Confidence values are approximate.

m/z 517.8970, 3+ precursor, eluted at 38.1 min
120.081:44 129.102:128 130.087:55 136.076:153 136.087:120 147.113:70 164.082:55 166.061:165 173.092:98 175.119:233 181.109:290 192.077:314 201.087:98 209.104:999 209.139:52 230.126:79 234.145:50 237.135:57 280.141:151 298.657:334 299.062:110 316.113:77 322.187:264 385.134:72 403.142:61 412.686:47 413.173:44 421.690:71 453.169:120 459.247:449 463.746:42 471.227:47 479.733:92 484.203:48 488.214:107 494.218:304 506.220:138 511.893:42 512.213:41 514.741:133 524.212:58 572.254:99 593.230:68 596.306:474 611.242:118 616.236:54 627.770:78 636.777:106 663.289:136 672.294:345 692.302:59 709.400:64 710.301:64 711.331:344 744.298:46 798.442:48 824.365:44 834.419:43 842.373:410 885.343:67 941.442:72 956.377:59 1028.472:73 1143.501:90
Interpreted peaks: 175.119 [y1 +R]; 322.187 [y2 +F]; 459.247 [y3 +H]; 230.126 [y3^2]; 596.306 [y4 +H]; 298.657 [y4^2]; 711.331 [y5 +D]; 842.373 [y6 +M]; 421.690 [y6^2]; 941.442 [y7 +V]; 471.227 [y7^2]; 1028.472 [y8 +S]; 514.741 [y8^2]; 1143.501 [y9 +D]; 572.254 [y9^2]; 636.777 [y10^2 +E]; 672.294 [y11^2 +A]; 494.218 [y12^3 +H]; 209.104 [b2 +AH]; 280.141 [b3 +A]; 524.212 [b5 +ED]; 611.242 [b6 +S]; 956.377 [b9 +VMD]; 824.365 [y6-18]; 412.686 [y6-18^2]; 413.173 [y6-17^2]; 627.770 [y10-18^2]; 663.289 [y11-18^2]; 593.230 [b6-18]; 692.302 [b7-18]; 181.109 [a2]; 511.893 [precursor-18^3]; 173.092 [internal AE-28]; 201.087 [internal AE]; 316.113 [internal AED]; 120.081 [imm(F)]
Top candidate: AHAEDSVMDHHFR
Posterior probability: 99%
Chemical formula: C65H94N22O21S
Share of listed intensity explained: 73%
Cleavages seen: 12 of 12
Observed mass: 1550.669 Da
Order taken from the database: none

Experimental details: Sampled organism(s): Homo sapiens. Experimental condition: run type: fraction series; strain: HEK293; material: cells; dose: 250 µg peptide; fraction: 05. How were the ions fragmented? By HCD.